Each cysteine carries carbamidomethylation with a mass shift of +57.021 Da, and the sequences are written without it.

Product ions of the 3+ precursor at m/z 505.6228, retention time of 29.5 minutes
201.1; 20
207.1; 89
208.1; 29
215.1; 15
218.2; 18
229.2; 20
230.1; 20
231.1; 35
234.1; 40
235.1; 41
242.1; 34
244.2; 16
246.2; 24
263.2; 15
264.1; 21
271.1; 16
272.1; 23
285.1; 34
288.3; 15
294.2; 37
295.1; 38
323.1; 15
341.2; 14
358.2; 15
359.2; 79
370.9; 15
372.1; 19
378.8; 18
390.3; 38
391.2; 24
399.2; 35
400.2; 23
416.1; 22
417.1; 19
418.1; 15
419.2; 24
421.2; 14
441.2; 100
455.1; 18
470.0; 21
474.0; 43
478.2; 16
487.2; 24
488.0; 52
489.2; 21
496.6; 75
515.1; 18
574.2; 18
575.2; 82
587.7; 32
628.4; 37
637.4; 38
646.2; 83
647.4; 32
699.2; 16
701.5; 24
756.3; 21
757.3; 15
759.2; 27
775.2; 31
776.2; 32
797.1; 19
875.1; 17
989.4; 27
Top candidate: IKVGKDDIATDIAR - very strong
Mods: none
Elemental formula: C65H115N19O22
Theoretical neutral mass: 1513.8464 Da
Cleavages seen: 10 of 13
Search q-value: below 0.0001
Protein match: L-Ala-D/L-Glu epimerase (ykfB, O34508)
Protein positions: 161-174
Species: Bacillus subtilis
Precursor neutral mass: 1513.847 Da
Fragment ions:
646.2	y6
575.2	y5
359.2	y3
474.0	y4
637.4	y12(2+)
242.1	b2
587.7	y11(2+)
759.2	y7
989.4	y9
246.2	y2
701.5	y13(2+)
756.3	b7
378.8	b7(2+)
323.1	b3-H2O
341.2	b3 or y3-H2O

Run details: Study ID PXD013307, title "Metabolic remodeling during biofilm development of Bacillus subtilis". Species sampled: Bacillus subtilis subsp. subtilis NCIB 3610 = ATCC 6051 = DSM 10. Conditions of this sample: strain: NCIB 3610; material: pellicle biofilm cells; time: 32 h. Protein cleavage by trypsin. Fragmentation | HCD. The fragment scans are low resolution (about ±0.5 m/z).